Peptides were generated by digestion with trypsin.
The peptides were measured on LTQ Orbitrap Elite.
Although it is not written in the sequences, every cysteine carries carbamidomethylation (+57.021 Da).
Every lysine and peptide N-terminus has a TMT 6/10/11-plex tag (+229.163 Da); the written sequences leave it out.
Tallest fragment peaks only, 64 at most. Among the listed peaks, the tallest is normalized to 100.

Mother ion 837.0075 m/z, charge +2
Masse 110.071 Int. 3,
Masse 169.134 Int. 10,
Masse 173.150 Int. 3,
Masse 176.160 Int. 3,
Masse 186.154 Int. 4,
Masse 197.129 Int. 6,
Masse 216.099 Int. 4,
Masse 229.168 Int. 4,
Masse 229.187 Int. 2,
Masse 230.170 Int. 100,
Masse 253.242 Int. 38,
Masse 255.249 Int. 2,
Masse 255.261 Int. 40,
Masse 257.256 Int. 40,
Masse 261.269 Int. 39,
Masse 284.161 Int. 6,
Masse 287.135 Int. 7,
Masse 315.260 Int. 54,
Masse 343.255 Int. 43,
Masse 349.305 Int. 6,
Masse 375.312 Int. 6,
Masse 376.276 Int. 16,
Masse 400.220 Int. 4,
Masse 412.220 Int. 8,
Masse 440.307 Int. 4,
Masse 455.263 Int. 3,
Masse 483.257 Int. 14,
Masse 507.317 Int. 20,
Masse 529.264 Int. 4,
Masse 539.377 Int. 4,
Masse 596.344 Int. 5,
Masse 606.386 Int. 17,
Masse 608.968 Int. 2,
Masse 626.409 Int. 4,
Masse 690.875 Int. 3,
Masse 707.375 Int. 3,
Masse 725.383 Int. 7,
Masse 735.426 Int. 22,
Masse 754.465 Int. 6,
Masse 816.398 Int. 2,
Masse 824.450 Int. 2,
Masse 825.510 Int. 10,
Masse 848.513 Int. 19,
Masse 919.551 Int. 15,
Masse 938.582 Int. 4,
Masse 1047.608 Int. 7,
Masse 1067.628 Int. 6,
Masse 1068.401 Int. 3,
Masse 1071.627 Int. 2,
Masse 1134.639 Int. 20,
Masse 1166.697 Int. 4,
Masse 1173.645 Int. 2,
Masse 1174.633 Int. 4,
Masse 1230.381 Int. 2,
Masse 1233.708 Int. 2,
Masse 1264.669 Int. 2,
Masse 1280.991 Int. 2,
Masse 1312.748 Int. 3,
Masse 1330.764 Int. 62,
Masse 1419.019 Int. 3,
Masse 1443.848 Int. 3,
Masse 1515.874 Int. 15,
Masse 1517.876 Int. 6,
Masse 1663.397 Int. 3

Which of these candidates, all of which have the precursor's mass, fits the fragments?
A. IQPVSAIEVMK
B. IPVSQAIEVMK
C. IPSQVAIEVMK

B, i.e. IPVSQAIEVMK. b and y ions matched: 13 for A, 19 for B and 15 for C.

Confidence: very high
Peak annotations: [(230.170, "cleaved tag"), (1330.764, "y10"), (315.260, "a1"), (343.255, "b1"), (735.426, "y4"), (1134.639, "y8"), (507.317, "y2"), (848.513, "y5"), (606.386, "y3"), (376.276, "y1"), (919.551, "y6"), (483.257, "internal-PVSQA"), (825.510, "b6"), (169.134, "internal-PV-CO"), (412.220, "internal-PVSQ"), (287.135, "internal-SQA"), (1047.608, "y7"), (284.161, "internal-PVS"), (1067.628, "b8"), (197.129, "internal-PV"), (754.465, "b5"), (596.344, "internal-PVSQAI"), (216.099, "internal-SQ"), (539.377, "b3"), (400.220, "internal-SQAI"), (1166.697, "b9"), (626.409, "b4"), (440.307, "b2"), (938.582, "b7"), (1312.748, "y10-H2O"), (1233.708, "y9")]